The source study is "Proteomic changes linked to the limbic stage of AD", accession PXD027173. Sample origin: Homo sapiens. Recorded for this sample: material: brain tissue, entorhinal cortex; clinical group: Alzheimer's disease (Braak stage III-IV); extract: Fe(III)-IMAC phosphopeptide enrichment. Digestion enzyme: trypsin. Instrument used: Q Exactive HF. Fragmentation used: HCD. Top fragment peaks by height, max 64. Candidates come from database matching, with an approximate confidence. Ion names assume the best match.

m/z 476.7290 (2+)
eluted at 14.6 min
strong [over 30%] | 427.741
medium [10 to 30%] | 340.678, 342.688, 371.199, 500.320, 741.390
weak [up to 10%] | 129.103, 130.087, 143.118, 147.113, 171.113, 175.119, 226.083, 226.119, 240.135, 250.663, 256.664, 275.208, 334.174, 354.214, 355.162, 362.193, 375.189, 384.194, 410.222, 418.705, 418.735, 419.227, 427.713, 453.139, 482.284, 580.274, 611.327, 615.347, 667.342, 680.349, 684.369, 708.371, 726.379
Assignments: 427.741 precursor-H3PO4++; 342.688 y6-H3PO4++; 371.199 y7-H3PO4++; 500.320 y4+; 741.390 y7-H3PO4+; 355.162 b4-H3PO4+; 129.103 y1-H2O+; 171.113 b2+; 240.135 b3-H3PO4+; 147.113 y1+; 615.347 y5+; 275.208 y2+; 708.371 b7-H3PO4+; 130.087 y1-NH3+; 354.214 PQK internal; 684.369 y6-H3PO4+; 453.139 b4+; 226.119 PQ internal; 250.663 y4++; 580.274 b6-H3PO4+; 143.118 a2+
Call: LGS[Phospho]DPQKK
ID confidence: 99%
Also possible: none found
PTMs: phosphorylation on S3
Formula: C37H66N11O16P
Calculated monoisotopic mass: 951.4427 Da
Share of listed intensity explained: 81%
Bond coverage: 5 of 7
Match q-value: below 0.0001
Protein's organism: Homo sapiens
Observed mass: 951.443 Da